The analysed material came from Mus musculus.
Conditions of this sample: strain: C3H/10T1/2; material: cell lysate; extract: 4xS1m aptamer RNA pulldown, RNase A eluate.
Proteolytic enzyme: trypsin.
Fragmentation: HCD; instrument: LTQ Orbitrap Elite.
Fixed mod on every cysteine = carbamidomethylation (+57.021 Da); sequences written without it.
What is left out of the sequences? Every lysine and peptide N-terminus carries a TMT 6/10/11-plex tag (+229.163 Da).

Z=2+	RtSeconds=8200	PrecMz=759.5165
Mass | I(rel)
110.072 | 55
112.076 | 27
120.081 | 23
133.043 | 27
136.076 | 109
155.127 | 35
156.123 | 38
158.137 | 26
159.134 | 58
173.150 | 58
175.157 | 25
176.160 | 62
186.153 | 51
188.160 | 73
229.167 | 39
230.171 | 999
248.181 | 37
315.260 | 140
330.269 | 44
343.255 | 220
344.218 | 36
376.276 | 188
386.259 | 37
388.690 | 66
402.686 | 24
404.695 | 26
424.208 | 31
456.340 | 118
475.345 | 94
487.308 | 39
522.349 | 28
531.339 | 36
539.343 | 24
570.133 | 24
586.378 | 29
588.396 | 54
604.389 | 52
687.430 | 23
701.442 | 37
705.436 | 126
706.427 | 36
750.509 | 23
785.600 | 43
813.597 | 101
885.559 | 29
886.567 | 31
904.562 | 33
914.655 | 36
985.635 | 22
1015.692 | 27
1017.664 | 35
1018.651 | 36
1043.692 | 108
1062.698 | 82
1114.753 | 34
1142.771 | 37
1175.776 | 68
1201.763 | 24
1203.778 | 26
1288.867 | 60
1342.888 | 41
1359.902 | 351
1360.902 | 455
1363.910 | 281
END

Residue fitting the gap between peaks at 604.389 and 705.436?
The gap equals 101.047 and corresponds to threonine (T), which has a residue mass of 101.048.

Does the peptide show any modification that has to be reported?
No, none.

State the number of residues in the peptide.
A total of 7 residues.

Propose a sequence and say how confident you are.
IIKTEVK
Estimated probability: 99%

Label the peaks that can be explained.
376.276 is y1+ | 475.345 is y2+ | 604.389 is y3+ | 705.436 is y4+ | 1062.698 is y5+ | 1175.776 is y6+ | 588.396 is y6++ | 343.255 is b1+ | 456.340 is b2+ | 813.597 is b3+ | 914.655 is b4+ | 1043.692 is b5+ | 522.349 is b5++ | 1142.771 is b6+ | 586.378 is y3-H2O+ | 687.430 is y4-H2O+ | 344.218 is y4-H2O++ | 315.260 is a1+ | 785.600 is a3+ | 1015.692 is a5+ | 750.509 is precursor-H2O++ | 701.442 is int. IKTE | 230.171 is tag ion

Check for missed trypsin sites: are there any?
Missed sites: 1, after K3.

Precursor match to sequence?
The mass error is +1.5 ppm, as the calculated m/z is 759.5153.

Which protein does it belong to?
Large ribosomal subunit protein eL14 (Rpl14, Q9CR57), residues 122 to 128; the same sequence is also encoded elsewhere (other genes: 1).